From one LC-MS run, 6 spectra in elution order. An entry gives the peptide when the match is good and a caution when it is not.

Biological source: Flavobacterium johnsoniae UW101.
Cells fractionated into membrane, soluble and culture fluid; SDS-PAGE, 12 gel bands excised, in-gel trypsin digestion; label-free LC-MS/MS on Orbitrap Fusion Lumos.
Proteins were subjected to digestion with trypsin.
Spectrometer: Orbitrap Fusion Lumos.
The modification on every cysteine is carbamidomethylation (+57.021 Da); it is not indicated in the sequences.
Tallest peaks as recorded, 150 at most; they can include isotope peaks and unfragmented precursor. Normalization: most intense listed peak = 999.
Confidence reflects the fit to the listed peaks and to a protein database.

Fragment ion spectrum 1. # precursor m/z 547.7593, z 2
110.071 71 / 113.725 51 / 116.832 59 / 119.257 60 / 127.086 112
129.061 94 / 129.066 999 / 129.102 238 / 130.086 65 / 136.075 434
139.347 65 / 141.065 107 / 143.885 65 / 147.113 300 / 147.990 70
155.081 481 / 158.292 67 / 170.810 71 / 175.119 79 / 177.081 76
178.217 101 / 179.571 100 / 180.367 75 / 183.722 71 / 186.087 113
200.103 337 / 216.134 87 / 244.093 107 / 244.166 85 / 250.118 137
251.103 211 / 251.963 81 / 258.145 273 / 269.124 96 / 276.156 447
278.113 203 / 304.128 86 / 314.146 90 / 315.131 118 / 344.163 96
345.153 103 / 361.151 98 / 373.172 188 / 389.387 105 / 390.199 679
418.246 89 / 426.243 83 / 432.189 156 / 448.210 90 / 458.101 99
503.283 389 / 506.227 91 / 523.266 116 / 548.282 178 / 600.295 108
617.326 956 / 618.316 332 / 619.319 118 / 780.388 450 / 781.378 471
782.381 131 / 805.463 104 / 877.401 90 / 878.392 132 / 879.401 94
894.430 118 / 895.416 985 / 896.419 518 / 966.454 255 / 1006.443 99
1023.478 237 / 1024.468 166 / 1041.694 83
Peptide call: AGAN[Deamidated]YNINEK [likely, 75%] or AGANYN[Deamidated]INEK [long shot, 20%]
The doubt is over which residue is modified.
Fragment annotation, assuming the first: {"129.066": "b(2)", "129.102": "y(1)-H2O", "130.086": "y(1)-NH3", "136.075": "Y immonium", "147.113": "y(1)", "200.103": "b(3)", "244.093": "int. NE", "250.118": "int. YN-CO", "258.145": "y(2)-H2O", "276.156": "y(2)", "278.113": "int. YN", "315.131": "b(4)", "373.172": "y(3)-NH3", "390.199": "y(3)", "448.210": "y(7)²⁺", "503.283": "y(4)", "506.227": "int. N[Deamidated]YNI", "600.295": "y(5)-NH3", "617.326": "y(5)", "780.388": "y(6)", "877.401": "y(7)-H2O", "878.392": "y(7)-NH3", "879.401": "y(7)-NH3+i", "895.416": "y(7)", "896.419": "y(7)+i", "966.454": "y(8)", "1006.443": "y(9)-NH3", "1023.478": "y(9)"}

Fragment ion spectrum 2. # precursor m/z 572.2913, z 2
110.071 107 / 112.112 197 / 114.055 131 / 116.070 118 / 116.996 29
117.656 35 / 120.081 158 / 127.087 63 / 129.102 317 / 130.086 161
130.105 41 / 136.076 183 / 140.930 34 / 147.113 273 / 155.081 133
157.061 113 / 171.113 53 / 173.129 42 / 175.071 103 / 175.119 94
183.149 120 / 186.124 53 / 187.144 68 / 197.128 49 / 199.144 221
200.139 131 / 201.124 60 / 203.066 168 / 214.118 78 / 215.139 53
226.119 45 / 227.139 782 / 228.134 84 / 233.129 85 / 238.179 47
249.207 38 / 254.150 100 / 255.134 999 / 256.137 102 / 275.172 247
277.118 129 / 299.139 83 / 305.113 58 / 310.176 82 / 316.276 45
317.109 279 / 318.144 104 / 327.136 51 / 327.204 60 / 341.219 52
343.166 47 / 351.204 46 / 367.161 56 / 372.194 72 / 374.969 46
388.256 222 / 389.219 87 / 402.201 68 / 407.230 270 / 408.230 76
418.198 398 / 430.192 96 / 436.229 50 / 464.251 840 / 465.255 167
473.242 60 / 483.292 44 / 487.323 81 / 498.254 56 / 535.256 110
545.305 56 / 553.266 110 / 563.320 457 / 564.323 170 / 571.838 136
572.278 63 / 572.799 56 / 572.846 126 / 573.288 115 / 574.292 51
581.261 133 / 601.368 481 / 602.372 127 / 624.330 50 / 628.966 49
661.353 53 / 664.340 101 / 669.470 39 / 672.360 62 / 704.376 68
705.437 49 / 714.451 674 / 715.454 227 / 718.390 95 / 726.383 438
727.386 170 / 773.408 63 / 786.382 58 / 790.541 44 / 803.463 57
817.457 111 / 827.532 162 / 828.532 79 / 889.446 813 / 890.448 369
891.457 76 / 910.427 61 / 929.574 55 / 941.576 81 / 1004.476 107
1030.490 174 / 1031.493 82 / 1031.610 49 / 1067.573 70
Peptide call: [Delta:H(2)C(2)]-IDYYVGPYK [very likely, 90%]
Fragment annotation: {"112.112": "a(1)", "127.087": "int. GP-CO", "129.102": "y(1)-H2O", "130.086": "y(1)-NH3", "130.105": "y(1)-H2O+i", "136.076": "Y immonium", "147.113": "y(1)", "155.081": "int. GP", "227.139": "a(2)", "254.150": "int. VGP", "255.134": "b(2)", "256.137": "b(2)+i", "299.139": "int. YY-CO", "310.176": "y(2)", "318.144": "int. GPY", "327.136": "int. YY", "389.219": "y(3)-H2O", "407.230": "y(3)", "408.230": "y(3)+i", "418.198": "b(3)", "464.251": "y(4)", "465.255": "y(4)+i", "553.266": "a(4)", "563.320": "y(5)", "564.323": "y(5)+i", "581.261": "b(4)", "726.383": "y(6)", "727.386": "y(6)+i", "889.446": "y(7)", "890.448": "y(7)+i", "891.457": "y(7)+2i", "1004.476": "y(8)"}

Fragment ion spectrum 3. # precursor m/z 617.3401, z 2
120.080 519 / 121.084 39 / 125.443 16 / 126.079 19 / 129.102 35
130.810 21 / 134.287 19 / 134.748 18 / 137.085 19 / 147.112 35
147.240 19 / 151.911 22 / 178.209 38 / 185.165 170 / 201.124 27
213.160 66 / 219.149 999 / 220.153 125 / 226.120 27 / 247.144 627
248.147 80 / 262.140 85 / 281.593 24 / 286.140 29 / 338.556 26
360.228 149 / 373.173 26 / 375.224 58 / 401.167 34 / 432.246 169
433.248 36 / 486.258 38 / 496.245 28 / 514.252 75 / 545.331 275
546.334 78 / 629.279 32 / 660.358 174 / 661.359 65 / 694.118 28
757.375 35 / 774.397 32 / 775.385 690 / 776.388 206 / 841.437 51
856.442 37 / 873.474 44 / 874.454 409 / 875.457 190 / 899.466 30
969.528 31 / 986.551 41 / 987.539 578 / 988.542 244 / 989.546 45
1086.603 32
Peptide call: FVLVN[Deamidated]DLGLDK [near certain, 99%]
Fragment annotation: {"120.080": "F immonium", "121.084": "F immonium+i", "129.102": "y(1)-H2O", "147.112": "y(1)", "185.165": "int. VL-CO", "213.160": "int. VL", "219.149": "a(2)", "220.153": "a(2)+i", "247.144": "b(2)", "248.147": "b(2)+i", "262.140": "y(2)", "286.140": "int. DLG", "360.228": "b(3)", "375.224": "y(3)", "401.167": "int. N[Deamidated]DLG", "432.246": "y(4)", "433.248": "y(4)+i", "545.331": "y(5)", "546.334": "y(5)+i", "660.358": "y(6)", "661.359": "y(6)+i", "757.375": "y(7)-H2O", "775.385": "y(7)", "776.388": "y(7)+i", "856.442": "y(8)-H2O", "874.454": "y(8)", "875.457": "y(8)+i", "969.528": "y(9)-H2O", "987.539": "y(9)", "988.542": "y(9)+i", "989.546": "y(9)+2i", "1086.603": "y(10)"}

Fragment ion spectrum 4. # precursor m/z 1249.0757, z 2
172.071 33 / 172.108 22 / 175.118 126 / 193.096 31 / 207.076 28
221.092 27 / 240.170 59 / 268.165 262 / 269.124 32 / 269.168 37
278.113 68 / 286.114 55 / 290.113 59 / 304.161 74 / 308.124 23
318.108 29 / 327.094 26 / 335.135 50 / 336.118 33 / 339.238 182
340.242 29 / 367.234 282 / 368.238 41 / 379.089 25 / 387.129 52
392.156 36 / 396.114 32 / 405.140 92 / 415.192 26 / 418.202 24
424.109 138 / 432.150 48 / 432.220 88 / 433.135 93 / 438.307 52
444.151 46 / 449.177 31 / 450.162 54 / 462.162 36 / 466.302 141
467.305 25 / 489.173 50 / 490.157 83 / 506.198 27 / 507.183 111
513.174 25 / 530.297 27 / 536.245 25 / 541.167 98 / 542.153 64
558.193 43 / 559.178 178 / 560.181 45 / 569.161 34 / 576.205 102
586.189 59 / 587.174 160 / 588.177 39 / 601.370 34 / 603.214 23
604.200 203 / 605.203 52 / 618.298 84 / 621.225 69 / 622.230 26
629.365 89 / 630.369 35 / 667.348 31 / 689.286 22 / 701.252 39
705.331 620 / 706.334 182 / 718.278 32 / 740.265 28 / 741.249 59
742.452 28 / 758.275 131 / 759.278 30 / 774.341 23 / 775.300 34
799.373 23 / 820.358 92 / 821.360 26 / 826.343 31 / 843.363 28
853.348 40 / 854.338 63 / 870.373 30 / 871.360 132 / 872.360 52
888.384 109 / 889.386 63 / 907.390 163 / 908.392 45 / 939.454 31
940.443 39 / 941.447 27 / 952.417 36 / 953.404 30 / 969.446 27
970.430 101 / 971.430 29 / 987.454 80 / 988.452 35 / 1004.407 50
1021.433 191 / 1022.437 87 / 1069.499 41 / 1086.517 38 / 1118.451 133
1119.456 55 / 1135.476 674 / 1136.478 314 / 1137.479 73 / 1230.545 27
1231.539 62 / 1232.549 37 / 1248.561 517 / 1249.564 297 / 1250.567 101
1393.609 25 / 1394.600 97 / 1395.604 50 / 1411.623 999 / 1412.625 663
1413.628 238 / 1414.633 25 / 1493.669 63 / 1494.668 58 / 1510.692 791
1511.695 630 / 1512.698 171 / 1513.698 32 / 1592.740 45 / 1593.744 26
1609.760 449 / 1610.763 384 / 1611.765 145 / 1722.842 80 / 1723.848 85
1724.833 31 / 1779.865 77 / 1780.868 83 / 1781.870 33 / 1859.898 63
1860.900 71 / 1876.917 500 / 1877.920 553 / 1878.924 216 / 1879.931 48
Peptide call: NGYN[Deamidated]GNPGLVVYINNSDSWQER [very likely, 95%]
Fragment annotation: {"172.071": "b(2)", "175.118": "y(1)", "193.096": "int. GY-CO", "221.092": "int. GY", "268.165": "int. PGL", "269.124": "int. GNP", "269.168": "int. PGL+i", "304.161": "y(2)", "318.108": "b(3)-NH3", "335.135": "b(3)", "336.118": "int. GYN[Deamidated]", "367.234": "int. PGLV", "368.238": "int. PGLV+i", "415.192": "y(3)-NH3", "432.150": "b(4)-H2O", "432.220": "y(3)", "433.135": "b(4)-NH3", "450.162": "b(4)", "466.302": "int. PGLVV", "467.305": "int. PGLVV+i", "489.173": "b(5)-H2O", "490.157": "b(5)-NH3", "507.183": "b(5)", "603.214": "b(6)-H2O", "604.200": "b(6)-NH3", "605.203": "b(6)-NH3+i", "618.298": "y(4)", "621.225": "b(6)", "622.230": "b(6)+i", "629.365": "int. PGLVVY", "630.369": "int. PGLVVY+i", "701.252": "b(7)-NH3", "705.331": "y(5)", "706.334": "y(5)+i", "718.278": "b(7)", "758.275": "b(8)-NH3", "759.278": "b(8)-NH3+i", "775.300": "b(8)", "820.358": "y(6)", "821.360": "y(6)+i", "870.373": "b(9)-H2O", "871.360": "b(9)-NH3", "872.360": "b(9)-NH3+i", "888.384": "b(9)", "889.386": "b(9)+i", "907.390": "y(7)", "908.392": "y(7)+i", "969.446": "b(10)-H2O", "970.430": "b(10)-NH3", "971.430": "b(10)-NH3+i", "987.454": "b(10)", "988.452": "b(10)+i", "1004.407": "y(8)-NH3", "1021.433": "y(8)", "1022.437": "y(8)+i", "1069.499": "b(11)-NH3", "1086.517": "b(11)", "1118.451": "y(9)-NH3", "1119.456": "y(9)-NH3+i", "1135.476": "y(9)", "1136.478": "y(9)+i", "1137.479": "y(9)+2i", "1230.545": "y(10)-H2O", "1231.539": "y(10)-NH3", "1232.549": "y(10)-NH3+i", "1393.609": "y(11)-H2O", "1394.600": "y(11)-NH3", "1395.604": "y(11)-NH3+i", "1411.623": "y(11)", "1412.625": "y(11)+i", "1413.628": "y(11)+2i", "1414.633": "y(11)+3i", "1493.669": "y(12)-NH3", "1494.668": "y(12)-NH3+i", "1510.692": "y(12)", "1511.695": "y(12)+i", "1512.698": "y(12)+2i", "1513.698": "y(12)+3i", "1592.740": "y(13)-NH3", "1593.744": "y(13)-NH3+i", "1609.760": "y(13)", "1610.763": "y(13)+i", "1611.765": "y(13)+2i", "1722.842": "y(14)", "1723.848": "y(14)+i", "1779.865": "y(15)", "1780.868": "y(15)+i", "1781.870": "y(15)+2i", "1859.898": "y(16)-NH3", "1860.900": "y(16)-NH3+i", "1876.917": "y(16)", "1877.920": "y(16)+i", "1878.924": "y(16)+2i", "1879.931": "y(16)+3i"}

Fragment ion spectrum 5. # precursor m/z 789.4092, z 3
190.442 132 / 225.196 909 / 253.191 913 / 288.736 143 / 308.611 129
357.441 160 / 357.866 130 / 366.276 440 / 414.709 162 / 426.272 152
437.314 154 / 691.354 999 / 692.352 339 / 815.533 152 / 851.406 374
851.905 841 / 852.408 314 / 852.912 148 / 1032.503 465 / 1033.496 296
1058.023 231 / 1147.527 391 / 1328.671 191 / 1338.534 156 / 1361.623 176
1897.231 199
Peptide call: [Delta:H(2)C(2)]-ILLAIDPDKDVDGFHPTNFGR [toss-up, 40%] or other [toss-up, 60%]
Fragment annotation: {"225.196": "a(2)", "253.191": "b(2)", "366.276": "b(3)", "414.709": "y(7)²⁺", "437.314": "b(4)", "691.354": "y(6)", "692.352": "y(6)+i", "851.406": "y(15)²⁺", "1032.503": "y(9)", "1147.527": "y(10)", "1361.623": "y(12)"}

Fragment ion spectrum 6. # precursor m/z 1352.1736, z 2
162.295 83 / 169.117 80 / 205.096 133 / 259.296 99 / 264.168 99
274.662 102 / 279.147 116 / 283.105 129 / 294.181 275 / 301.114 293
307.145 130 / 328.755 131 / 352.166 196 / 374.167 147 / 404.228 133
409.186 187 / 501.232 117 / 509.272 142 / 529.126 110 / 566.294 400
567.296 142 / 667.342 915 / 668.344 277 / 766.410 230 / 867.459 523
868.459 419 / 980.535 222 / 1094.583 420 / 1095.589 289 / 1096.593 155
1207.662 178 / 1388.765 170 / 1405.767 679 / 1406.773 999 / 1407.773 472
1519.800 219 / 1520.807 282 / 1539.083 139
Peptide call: GFFGFN[Deamidated]GQLSQNPTLNLTVTGSQFK [likely, 70%] or GFFGFNGQLSQN[Deamidated]PTLNLTVTGSQFK [long shot, 10%] or other [long shot, 20%]
Fragment annotation, assuming the first: {"205.096": "b(2)", "294.181": "y(2)", "301.114": "int. N[Deamidated]GQ", "352.166": "b(3)", "374.167": "int. TGSQ", "404.228": "y(3)-H2O", "409.186": "b(4)", "509.272": "y(4)", "566.294": "y(5)", "567.296": "y(5)+i", "667.342": "y(6)", "668.344": "y(6)+i", "766.410": "y(7)", "867.459": "y(8)", "868.459": "y(8)+i", "980.535": "y(9)", "1094.583": "y(10)", "1095.589": "y(10)+i", "1096.593": "y(10)+2i", "1207.662": "y(11)", "1405.767": "y(13)", "1406.773": "y(13)+i", "1407.773": "y(13)+2i", "1519.800": "y(14)", "1520.807": "y(14)+i"}